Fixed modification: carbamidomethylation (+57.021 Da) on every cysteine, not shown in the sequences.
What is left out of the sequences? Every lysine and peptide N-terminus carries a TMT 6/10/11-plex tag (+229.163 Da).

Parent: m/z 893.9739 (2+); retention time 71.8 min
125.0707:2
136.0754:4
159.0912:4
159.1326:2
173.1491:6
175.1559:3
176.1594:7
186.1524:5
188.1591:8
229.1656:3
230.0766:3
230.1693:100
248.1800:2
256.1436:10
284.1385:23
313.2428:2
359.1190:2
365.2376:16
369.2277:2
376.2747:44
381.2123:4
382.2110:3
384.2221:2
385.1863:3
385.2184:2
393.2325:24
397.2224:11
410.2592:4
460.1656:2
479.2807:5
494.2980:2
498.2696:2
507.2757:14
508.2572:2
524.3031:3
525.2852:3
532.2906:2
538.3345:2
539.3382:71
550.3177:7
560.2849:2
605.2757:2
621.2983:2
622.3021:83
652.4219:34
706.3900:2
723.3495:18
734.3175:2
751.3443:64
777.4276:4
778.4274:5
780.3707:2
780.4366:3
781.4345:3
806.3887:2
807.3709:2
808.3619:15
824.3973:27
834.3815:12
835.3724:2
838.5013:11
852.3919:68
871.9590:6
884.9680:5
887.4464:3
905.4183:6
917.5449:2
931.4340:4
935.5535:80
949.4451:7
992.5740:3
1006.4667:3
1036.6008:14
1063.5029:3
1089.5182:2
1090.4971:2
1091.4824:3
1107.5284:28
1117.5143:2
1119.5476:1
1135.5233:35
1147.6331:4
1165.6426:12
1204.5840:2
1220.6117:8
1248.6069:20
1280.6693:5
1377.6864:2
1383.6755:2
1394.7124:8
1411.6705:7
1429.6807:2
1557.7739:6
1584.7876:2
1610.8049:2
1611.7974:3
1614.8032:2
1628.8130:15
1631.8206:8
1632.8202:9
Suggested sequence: YNDETPWIYK
Confidence: 99%
Modified residues: only the fixed ones
Calculated monoisotopic mass: 1785.9343 Da
Share of listed intensity explained: 82%
Cleavages seen: 9 of 9
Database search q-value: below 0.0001
Labelled peaks: y1 at 376.27 | y2 at 539.34 | y3 at 652.42 | y4 at 838.50 | y5 at 935.55 | y6 at 1036.60 | y7 at 1165.64 | y8 at 1280.67 | y9 at 1394.71 | b1 at 393.23 | b2 at 507.28 | b3 at 622.30 | b4 at 751.34 | b5 at 852.39 | b6 at 949.45 | b7 at 1135.52 | b8 at 1248.61 | b9 at 1411.67 | y7-18 at 1147.63 | y9-17 at 1377.69 | b3-17 at 605.28 | b4-17 at 734.32 | b5-18 at 834.38 | b5-17 at 835.37 | b6-18 at 931.43 | b7-18 at 1117.51 | a1 at 365.24 | a2 at 479.28 | a4 at 723.35 | a5 at 824.40 | a7 at 1107.53 | a8 at 1220.61 | a9 at 1383.68 | parent-18^2 at 884.97 | int ND at 230.08 | int PW-28 at 256.14 | int PW at 284.14 | int NDE at 359.12 | int TPW at 385.19 | int PWI at 397.22 | int NDET at 460.17 | int TPWI at 498.27 | int PWIY at 560.28 | Imm-Y at 136.08 | Imm-W at 159.09 | tag ion at 230.17

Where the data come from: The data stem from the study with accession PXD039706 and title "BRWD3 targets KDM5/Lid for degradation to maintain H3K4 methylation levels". Source organism: Drosophila melanogaster. Sample details: material: embryos; time: 18-24 h after egg laying; extract: anti-HA immunoprecipitation; mixed conditions: BRWD3-HA IP and Oregon-R control IP, 3 replicates each. The protease here was trypsin. Fragment spectra were generated by HCD and measured on Orbitrap Fusion.